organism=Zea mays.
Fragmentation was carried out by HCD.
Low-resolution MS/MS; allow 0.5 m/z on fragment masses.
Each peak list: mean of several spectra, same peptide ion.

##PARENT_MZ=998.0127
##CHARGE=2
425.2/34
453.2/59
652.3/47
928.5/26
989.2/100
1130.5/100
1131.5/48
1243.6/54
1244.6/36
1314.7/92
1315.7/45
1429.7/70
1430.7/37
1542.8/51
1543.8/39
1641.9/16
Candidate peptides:
* HTDVLDAITTYLGIGSYR 99%
Modified residues: none; Elemental formula: C89H139N23O29; Matched intensity: 100%; Cleavages seen: 9 of 17; Source protein: Phosphoenolpyruvate carboxylase 2 (PEP4, P51059); Location: 458-475
Peak assignments: 425.2 y(3), 652.3 y(6), 928.5 y(8), 1130.5 y(10), 1243.6 y(11), 1314.7 y(12), 1429.7 y(13), 1542.8 y(14), 1641.9 y(15), 453.2 b(4), 989.2 parent-H2O++, 1131.5 y(10) isotope, 1244.6 y(11) isotope, 1315.7 y(12) isotope, 1430.7 y(13) isotope, 1543.8 y(14) isotope